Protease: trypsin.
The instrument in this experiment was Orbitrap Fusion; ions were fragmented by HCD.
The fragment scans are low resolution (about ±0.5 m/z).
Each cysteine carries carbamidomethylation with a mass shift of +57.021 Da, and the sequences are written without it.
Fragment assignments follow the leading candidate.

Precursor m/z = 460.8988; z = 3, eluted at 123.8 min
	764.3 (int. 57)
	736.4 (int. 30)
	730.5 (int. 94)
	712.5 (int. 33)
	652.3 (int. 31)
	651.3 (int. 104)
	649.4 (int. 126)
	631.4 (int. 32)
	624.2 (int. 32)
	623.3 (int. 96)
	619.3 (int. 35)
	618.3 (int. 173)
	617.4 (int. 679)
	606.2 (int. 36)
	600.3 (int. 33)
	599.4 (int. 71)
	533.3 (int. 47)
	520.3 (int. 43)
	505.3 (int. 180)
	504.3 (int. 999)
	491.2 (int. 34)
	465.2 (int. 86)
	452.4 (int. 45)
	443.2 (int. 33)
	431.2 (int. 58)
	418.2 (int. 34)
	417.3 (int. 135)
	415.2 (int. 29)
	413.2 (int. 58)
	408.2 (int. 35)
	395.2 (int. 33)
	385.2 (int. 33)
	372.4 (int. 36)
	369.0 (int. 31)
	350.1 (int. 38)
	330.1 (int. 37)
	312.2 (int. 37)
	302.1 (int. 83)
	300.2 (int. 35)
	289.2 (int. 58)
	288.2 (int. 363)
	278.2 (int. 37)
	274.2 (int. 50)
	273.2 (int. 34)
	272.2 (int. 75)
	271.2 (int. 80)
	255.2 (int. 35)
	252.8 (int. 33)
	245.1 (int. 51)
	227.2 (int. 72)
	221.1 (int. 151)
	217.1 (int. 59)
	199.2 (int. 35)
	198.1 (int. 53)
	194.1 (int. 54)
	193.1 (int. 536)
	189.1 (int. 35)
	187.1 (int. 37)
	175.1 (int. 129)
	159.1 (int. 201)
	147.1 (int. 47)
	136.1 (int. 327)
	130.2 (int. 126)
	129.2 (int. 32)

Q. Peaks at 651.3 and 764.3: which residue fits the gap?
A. Spacing 113.0 -> leucine or isoleucine (L/I), residue mass 113.1.

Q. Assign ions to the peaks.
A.
136.1 Y immonium
159.1 W immonium
175.1 y1
193.1 a2
221.1 b2
271.2 y2-NH3
288.2 y2
350.1 b3
417.3 y3
418.2 y3+i
465.2 b4
504.3 y4
505.3 y4+i
617.4 y5
618.3 y5+i
623.3 a5
651.3 b5
652.3 b5+i
730.5 y6
764.3 b6

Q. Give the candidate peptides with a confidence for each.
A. GYEDWLLSEIR - confident, 99%